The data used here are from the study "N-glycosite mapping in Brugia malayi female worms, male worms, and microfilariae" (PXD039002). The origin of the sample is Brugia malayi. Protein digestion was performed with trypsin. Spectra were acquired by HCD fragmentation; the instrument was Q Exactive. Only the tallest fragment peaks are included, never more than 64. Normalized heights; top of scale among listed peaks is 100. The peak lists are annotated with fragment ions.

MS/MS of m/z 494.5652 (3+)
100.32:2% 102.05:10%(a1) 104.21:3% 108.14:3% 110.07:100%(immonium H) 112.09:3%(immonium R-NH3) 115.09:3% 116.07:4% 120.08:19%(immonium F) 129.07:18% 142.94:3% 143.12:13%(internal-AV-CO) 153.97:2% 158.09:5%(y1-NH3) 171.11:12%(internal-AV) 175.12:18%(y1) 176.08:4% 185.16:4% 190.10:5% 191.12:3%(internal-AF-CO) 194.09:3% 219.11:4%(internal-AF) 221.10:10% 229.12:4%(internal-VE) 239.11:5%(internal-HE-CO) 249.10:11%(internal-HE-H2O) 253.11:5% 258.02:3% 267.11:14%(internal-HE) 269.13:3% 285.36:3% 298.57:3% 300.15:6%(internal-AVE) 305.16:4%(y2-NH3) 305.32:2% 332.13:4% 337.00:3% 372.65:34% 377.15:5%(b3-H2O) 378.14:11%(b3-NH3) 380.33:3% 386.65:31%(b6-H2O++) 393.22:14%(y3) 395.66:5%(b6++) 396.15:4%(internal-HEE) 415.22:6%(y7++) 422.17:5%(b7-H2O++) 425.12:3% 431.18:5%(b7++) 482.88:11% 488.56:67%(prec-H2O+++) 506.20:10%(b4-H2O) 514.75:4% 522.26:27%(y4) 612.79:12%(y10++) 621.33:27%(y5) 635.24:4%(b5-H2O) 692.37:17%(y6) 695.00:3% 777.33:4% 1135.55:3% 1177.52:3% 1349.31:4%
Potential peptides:
1. EQHEEHAVEAFR	0.99
Modified residues: none
Monoisotopic mass: 1480.6695 Da
Share of listed intensity explained: 75%
Backbone bonds with an ion: 7 of 11
Residues the ladder does not order: E1-Q2, H3-E5, A10-F11